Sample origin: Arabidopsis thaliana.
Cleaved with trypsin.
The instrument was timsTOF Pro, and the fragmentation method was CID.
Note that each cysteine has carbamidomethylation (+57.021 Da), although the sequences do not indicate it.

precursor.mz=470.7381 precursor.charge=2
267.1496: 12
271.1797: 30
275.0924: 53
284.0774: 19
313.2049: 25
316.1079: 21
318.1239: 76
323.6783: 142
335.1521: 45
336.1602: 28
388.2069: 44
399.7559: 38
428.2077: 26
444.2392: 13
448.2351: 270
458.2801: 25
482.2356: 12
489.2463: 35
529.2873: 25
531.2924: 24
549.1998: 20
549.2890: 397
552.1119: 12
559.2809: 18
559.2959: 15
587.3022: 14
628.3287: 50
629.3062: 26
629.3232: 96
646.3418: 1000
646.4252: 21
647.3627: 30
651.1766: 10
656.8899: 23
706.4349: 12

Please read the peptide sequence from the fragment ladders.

Taking the precursor at m/z 470.7381 with its charge of 2+, we get a neutral mass of 939.462 Da.

y series read C-terminus first; origin at water plus a proton (19.018):
y2 335.1521: +316.1343 = perhaps C(+57.02) + R (order unknown)
y3 448.2351: +113.0830 = L/I
y4 549.2890: +101.0539 = T
y5 646.3418: +97.0528 = P
What remains between the final y ion and the whole peptide (MH+)? 294.13 = possibly F + F

These singly charged ions give only part of the sequence: <gap 294.13>PTL<gap 316.1343>. Leu and Ile weigh the same, so both are written L.

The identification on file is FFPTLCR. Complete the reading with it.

294.13 Da is FF, whose residues add up to 294.137.
316.1343 Da is C(cam)R, whose residues add up to 316.132.
Peptide mass: 939.464 Da (calculated).

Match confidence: 99%
Identified fragments: [(335.1521, "y(2)"), (448.2351, "y(3)"), (549.2890, "y(4)"), (646.3418, "y(5)"), (318.1239, "y(2)-17"), (628.3287, "y(5)-18"), (629.3062, "y(5)-17"), (388.2069, "y(6)-18^2"), (267.1496, "a(2)")]